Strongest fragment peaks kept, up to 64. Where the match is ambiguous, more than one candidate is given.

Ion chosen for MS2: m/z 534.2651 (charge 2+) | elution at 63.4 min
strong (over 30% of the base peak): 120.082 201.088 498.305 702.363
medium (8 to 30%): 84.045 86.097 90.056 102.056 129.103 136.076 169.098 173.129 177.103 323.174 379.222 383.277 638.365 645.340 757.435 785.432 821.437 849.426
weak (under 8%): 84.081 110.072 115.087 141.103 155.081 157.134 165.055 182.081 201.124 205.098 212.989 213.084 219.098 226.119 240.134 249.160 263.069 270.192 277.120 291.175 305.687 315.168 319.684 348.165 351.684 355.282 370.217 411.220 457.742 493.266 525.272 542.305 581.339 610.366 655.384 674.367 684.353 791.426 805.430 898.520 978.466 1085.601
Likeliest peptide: RLLDM[Oxidation]GFEA 99%
Modified residues: oxidation on M5
Chemical formula: C46H74N12O15S
Calculated monoisotopic mass: 1066.5117 Da
Mass error: +3.7 ppm
Intensity explained: 71%
Backbone bonds with an ion: 7 of 8
Protein match: ATP-dependent RNA helicase DDX55 (DDX55, Q8NHQ9)
Organism: Homo sapiens
Observed mass: 1066.516 Da
Residues whose order the peaks leave open: R1-L2
Identified fragments:
y1+	90.056
y2+	219.098
b2+	270.192
b3+	383.277
b4+	498.305
b5+	645.340
b5++	323.174
b6+	702.363
b6++	351.684
b7+	849.426
b8+	978.466
y2-H2O+	201.088
b5-CH4SO+	581.339
b6-CH4SO+	638.365
b6-H2O+	684.353
b7-CH4SO+	785.432
a3+	355.282
a6+	674.367
a7+	821.437
int. GF-CO	177.103
int. GF	205.098
int. DM[Oxidation]	263.069
int. FE	277.120
imm. E-H2O	84.045
imm. L/I	86.097
imm. E	102.056
imm. F	120.082

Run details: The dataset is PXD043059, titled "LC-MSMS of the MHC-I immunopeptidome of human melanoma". Material from Homo sapiens was analysed. No enzymatic digestion preceded the measurement of these peptides. Acquisition was done on orbitrap.